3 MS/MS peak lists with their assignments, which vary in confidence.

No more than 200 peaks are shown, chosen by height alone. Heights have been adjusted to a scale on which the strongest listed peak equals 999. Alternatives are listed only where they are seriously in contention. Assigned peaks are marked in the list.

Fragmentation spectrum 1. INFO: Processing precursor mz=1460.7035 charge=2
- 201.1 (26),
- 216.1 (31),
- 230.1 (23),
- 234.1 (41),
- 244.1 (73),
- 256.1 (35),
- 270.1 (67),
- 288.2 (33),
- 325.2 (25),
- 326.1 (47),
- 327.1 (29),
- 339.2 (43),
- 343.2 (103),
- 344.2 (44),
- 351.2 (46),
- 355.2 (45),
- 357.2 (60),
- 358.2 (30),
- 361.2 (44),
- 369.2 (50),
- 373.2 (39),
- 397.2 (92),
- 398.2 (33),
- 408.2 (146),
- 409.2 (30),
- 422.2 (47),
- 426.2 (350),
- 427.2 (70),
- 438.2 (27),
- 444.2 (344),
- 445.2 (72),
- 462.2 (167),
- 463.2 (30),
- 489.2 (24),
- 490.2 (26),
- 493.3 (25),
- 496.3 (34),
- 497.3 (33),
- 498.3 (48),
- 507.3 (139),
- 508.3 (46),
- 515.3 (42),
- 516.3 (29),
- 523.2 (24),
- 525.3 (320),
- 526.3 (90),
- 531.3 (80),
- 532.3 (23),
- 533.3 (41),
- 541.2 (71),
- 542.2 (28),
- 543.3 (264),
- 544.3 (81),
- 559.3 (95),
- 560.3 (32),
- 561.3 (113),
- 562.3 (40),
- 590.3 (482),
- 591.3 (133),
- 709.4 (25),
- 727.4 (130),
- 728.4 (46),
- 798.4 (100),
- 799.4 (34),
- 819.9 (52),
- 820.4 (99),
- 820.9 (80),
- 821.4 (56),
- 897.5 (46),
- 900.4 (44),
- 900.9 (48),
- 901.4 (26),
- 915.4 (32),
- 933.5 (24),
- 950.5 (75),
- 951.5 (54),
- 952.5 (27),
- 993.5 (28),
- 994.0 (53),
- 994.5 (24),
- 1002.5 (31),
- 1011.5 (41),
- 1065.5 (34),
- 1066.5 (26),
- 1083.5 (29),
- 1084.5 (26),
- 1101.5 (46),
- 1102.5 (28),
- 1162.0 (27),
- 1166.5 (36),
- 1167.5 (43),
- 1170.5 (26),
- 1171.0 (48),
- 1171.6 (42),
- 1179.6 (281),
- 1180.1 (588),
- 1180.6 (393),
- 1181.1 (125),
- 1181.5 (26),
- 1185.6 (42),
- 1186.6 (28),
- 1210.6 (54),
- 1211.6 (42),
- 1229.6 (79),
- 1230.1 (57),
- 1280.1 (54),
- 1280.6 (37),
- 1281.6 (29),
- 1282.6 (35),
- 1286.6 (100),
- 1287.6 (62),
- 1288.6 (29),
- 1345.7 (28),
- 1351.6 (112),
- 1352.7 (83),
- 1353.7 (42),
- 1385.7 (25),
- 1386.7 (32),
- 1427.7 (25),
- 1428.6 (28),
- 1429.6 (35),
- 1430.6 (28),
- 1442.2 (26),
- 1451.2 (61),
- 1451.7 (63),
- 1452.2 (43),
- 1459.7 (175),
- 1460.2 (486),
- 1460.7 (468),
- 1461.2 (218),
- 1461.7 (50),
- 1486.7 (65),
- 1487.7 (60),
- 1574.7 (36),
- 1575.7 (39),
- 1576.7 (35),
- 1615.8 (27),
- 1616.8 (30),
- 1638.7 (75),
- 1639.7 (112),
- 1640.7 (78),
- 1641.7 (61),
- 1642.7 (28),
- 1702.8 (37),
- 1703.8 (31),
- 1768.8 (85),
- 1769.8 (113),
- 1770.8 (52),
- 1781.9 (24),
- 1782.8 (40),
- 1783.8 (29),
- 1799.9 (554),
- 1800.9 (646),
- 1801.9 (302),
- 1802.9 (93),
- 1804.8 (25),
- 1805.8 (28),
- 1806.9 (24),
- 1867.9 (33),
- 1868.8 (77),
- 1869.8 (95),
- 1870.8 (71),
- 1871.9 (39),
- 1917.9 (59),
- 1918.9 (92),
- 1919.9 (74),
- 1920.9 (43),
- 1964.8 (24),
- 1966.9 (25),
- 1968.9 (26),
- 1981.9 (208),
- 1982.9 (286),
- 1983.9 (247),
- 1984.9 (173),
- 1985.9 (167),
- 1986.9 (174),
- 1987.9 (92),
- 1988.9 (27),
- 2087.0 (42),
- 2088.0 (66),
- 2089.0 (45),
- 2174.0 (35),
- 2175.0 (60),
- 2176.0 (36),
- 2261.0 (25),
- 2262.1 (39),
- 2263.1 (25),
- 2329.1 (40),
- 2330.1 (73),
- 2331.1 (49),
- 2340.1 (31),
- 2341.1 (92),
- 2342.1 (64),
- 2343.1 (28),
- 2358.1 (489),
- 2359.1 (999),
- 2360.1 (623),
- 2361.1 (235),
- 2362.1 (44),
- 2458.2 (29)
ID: unidentified

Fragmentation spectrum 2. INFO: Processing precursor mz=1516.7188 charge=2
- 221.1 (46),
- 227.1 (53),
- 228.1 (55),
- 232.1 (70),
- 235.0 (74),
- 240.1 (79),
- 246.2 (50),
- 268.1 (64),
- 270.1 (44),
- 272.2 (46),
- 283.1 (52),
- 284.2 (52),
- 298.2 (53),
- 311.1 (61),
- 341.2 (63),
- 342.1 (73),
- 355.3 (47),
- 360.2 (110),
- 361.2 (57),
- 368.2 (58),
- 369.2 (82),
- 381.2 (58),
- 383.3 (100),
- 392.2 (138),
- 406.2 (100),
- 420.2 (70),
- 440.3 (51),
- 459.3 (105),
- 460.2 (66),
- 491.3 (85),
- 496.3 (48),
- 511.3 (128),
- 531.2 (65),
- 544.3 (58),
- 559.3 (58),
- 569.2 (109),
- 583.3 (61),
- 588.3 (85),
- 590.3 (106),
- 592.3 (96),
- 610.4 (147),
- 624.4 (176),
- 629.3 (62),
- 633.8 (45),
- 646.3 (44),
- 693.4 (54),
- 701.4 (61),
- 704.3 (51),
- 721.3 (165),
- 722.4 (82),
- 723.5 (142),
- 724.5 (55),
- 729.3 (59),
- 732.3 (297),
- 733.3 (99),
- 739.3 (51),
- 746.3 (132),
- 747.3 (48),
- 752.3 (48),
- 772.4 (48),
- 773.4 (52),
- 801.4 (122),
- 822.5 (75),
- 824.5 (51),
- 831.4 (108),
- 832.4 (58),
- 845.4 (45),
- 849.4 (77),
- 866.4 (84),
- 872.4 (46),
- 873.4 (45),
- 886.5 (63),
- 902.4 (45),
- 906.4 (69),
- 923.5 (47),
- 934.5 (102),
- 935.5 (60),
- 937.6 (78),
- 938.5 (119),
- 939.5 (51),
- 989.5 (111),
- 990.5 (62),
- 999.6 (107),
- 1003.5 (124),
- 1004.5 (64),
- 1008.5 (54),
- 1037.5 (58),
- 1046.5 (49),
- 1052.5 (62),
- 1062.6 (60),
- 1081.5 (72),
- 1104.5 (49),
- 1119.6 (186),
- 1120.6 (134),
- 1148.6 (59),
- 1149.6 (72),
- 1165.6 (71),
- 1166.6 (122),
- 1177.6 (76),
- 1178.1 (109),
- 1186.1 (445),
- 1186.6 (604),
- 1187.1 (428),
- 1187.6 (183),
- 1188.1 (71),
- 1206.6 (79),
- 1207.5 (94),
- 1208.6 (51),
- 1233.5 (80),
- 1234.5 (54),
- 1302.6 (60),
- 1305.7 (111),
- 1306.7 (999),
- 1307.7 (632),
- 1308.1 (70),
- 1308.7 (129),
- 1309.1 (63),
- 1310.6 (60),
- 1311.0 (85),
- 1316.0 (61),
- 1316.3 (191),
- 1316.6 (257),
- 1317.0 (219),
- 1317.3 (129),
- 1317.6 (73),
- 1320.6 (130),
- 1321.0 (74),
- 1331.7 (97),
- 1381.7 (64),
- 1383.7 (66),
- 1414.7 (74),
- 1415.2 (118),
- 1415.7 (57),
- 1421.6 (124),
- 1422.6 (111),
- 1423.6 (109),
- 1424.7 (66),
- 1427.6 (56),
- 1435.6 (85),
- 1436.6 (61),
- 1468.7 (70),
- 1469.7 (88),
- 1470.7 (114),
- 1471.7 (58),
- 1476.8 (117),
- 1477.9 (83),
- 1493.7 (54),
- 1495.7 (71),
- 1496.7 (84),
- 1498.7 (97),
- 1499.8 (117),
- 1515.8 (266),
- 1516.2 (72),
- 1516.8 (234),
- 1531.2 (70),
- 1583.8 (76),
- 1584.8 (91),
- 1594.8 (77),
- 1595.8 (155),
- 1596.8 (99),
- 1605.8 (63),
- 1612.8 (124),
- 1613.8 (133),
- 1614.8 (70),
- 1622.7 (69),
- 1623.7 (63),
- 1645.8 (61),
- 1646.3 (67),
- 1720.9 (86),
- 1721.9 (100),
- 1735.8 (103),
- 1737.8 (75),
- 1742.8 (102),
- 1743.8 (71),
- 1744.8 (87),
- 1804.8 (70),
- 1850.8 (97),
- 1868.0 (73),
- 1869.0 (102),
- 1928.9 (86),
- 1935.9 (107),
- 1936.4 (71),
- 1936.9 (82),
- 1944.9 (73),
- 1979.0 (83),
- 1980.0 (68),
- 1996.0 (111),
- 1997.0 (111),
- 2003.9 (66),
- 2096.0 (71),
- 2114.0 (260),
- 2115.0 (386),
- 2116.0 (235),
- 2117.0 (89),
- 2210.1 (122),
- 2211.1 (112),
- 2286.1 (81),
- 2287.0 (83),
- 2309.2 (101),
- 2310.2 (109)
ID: no reliable match

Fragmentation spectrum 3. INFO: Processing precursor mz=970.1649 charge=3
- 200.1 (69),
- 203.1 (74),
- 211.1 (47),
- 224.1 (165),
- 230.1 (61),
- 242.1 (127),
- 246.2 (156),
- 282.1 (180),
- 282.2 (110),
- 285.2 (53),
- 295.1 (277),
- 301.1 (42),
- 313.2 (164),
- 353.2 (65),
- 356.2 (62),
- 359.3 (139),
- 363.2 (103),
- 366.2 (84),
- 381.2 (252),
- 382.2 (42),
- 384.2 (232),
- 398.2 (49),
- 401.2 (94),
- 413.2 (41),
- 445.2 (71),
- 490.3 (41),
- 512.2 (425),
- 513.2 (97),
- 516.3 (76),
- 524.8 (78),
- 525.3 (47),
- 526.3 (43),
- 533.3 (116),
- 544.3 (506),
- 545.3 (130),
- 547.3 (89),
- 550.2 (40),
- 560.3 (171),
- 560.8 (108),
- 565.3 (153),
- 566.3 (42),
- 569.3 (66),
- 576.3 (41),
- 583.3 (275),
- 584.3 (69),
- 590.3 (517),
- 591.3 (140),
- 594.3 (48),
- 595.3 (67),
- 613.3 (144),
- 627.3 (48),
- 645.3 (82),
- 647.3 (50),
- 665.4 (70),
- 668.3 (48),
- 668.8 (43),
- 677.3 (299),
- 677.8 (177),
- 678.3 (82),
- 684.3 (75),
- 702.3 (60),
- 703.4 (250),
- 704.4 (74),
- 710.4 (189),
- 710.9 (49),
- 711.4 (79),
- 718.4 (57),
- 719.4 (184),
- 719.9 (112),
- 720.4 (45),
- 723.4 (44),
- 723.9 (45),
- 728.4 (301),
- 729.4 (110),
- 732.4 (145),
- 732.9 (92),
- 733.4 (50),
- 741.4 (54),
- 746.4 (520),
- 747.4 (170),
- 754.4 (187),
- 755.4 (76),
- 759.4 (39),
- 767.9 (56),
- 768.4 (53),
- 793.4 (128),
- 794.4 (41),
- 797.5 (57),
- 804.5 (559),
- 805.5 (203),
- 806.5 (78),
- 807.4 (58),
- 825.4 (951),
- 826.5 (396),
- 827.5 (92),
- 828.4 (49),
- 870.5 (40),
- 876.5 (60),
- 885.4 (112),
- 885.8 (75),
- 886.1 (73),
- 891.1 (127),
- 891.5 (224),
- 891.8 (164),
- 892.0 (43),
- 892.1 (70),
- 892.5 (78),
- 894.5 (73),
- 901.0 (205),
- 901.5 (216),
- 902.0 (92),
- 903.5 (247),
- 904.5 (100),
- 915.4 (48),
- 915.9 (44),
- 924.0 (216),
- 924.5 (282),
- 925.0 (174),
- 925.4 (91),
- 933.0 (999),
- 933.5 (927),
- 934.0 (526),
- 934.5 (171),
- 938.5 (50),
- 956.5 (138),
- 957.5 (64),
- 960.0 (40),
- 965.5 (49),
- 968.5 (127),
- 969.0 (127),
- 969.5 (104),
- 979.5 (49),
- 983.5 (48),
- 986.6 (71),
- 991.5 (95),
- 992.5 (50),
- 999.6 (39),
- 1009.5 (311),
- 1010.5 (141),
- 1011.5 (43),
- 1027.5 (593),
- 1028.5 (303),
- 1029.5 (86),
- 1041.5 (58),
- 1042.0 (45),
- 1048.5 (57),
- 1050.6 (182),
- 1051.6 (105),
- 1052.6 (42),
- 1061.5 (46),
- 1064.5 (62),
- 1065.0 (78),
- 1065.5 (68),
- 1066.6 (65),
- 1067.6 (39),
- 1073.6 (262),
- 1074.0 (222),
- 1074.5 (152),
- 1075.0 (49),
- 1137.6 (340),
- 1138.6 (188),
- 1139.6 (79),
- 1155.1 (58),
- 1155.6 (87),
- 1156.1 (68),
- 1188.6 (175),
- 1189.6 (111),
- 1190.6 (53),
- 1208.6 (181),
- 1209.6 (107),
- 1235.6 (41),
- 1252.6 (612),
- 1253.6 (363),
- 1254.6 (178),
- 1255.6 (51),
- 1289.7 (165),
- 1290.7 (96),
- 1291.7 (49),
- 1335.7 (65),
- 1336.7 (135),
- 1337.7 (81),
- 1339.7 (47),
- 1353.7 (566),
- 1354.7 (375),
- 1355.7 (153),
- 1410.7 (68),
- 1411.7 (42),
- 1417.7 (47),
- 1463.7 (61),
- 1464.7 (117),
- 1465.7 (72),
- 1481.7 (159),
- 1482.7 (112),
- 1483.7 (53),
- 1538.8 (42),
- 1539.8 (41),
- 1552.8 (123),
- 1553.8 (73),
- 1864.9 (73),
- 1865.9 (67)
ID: no reliable match

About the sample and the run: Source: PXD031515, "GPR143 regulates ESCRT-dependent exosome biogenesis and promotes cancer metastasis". Sample source (organism): Homo sapiens. The instrument used was Q Exactive. MS2 resolution: low (0.5 m/z tolerance).